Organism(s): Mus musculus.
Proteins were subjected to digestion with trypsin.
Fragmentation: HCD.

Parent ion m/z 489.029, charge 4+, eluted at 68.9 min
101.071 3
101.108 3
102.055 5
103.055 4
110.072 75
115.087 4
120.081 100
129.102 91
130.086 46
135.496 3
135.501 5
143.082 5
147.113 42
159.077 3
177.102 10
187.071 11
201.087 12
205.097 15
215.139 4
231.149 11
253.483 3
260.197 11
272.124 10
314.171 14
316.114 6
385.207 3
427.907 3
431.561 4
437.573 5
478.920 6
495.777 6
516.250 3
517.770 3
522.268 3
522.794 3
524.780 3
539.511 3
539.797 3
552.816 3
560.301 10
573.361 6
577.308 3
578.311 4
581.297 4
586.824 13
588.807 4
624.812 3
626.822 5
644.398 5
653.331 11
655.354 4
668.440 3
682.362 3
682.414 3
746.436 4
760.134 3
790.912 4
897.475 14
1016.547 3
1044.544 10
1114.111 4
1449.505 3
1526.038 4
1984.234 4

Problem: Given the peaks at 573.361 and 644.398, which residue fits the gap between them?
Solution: Delta = 71.037; match: alanine (A) (residue mass 71.037).

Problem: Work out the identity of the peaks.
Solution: 101.071 (Q immonium) | 101.108 (a(1)) | 102.055 (E immonium) | 110.072 (H immonium) | 115.087 (int AA-CO) | 120.081 (F immonium) | 129.102 (y(1)-H2O) | 130.086 (y(1)-NH3) | 143.082 (int AA) | 147.113 (y(1)) | 159.077 (int GE-CO) | 177.102 (int FG-CO) | 187.071 (int GE) | 201.087 (int AE) | 205.097 (int FG) | 260.197 (y(2)) | 272.124 (int AAE) | 314.171 (int EIA) | 316.114 (int GEE) | 385.207 (int AAEL) | 522.794 (b(9) 2+) | 573.361 (y(5)) | 578.311 (b(10)-NH3 2+) | 586.824 (b(10) 2+) | 644.398 (y(6)) | 655.354 (b(11) 2+) | 682.362 (b(12)-NH3 2+) | 746.436 (y(13) 2+) | 790.912 (b(14) 2+)

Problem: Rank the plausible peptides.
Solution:
1. KFGEEIARLQHAAELIK (confidence 99%)

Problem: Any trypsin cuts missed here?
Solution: missed=2; after K1 and R8.